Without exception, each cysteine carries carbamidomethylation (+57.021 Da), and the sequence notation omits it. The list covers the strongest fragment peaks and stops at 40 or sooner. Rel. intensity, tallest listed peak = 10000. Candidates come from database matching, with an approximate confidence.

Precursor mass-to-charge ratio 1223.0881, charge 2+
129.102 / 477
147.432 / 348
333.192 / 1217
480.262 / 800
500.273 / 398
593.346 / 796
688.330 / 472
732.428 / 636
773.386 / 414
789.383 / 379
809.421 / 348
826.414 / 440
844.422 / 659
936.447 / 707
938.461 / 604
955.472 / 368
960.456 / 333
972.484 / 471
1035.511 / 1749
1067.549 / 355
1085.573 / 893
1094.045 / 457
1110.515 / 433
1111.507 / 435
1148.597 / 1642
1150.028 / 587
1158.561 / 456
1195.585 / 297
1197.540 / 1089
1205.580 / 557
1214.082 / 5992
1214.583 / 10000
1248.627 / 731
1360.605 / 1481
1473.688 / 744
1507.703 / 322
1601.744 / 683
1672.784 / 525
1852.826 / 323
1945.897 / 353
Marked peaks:
  333.192 y2
  480.262 y3
  593.346 y4
  809.421 y6
  938.461 y7
  1110.515 y9
  1197.540 y10
  1360.605 y11
  1473.688 y12
  1601.744 y13
  1672.784 y14
  1945.897 y16
  1094.045 y18²⁺
  1158.561 y19²⁺
  500.273 b4
  773.386 b6
  844.422 b7
  972.484 b8
  1085.573 b9
  1248.627 b10
  1507.703 b13
  1852.826 b16
  1150.028 b19²⁺
  129.102 y1-H2O
  826.414 b7-H2O
  1067.549 b9-H2O
  688.330 b12-NH3²⁺
  1214.082 prec-H2O²⁺
  1214.583 prec-NH3²⁺
Proposed peptide: EEKLCLAQLYSGDETDLFWK (confidence 99%)
PTMs: only the fixed ones | Formula: C110H165N25O36S | Precursor error: +1.9 ppm | Backbone bonds with an ion: 15 of 19

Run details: Recorded for this sample: run type: standard. Dissociation method: HCD. The sample consists of synthetic peptides.